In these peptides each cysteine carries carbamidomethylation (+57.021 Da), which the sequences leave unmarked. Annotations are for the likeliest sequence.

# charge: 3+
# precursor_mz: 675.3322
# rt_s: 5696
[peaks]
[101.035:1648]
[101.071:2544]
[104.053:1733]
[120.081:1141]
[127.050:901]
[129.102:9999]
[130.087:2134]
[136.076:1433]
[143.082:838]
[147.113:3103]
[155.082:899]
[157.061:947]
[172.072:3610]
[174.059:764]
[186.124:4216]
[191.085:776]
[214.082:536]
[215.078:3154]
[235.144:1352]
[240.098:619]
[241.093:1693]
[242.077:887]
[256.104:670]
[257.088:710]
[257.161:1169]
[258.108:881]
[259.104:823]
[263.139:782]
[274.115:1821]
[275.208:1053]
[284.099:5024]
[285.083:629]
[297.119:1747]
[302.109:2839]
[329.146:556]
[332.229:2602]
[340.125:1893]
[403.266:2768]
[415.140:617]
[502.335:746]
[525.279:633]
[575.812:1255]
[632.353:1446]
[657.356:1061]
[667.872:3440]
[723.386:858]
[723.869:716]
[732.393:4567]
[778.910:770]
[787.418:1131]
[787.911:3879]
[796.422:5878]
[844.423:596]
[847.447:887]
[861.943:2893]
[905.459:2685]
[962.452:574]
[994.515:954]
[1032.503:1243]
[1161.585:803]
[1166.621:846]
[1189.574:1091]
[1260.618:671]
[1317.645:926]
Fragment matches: y1-H2O 129.10; y14 2+ 796.42; b3-H2O 284.10; y13 2+ 732.39; int GK 186.12; y14-NH3 2+ 787.91; y12 2+ 667.87; b2 215.08; y1 147.11; y15 2+ 861.94; b3 302.11; y4 403.27; y16 2+ 905.46; y3 332.23; imm. Q 101.07; y1-NH3 130.09; a3 274.12; imm. M 104.05; b1 101.04; y11 2+ 632.35; y10 2+ 575.81; int AGK 257.16; imm. F 120.08; y14-H2O 2+ 787.42; y2 275.21; y9 994.52; y8 847.45; int QE 258.11; y13-H2O 2+ 723.39; y5 502.34; b3-NH3 285.08; int QE-H2O 240.10; b4-H2O 415.14; int QEA 329.15
What it could be:
1) [Carbamyl]-GNSMQEALRFGCQVAGKK (very likely, 90%)
Precursor error: +1.0 ppm; Share of listed intensity explained: 72%; Bond coverage: 15 of 17; Neutral mass: 2022.975 Da; Order not shown by the fragments: G11-Q13

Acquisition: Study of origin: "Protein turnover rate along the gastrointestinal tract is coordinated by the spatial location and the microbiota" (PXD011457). Material from Mus musculus was analysed. Protease: trypsin. Fragmentation used: HCD.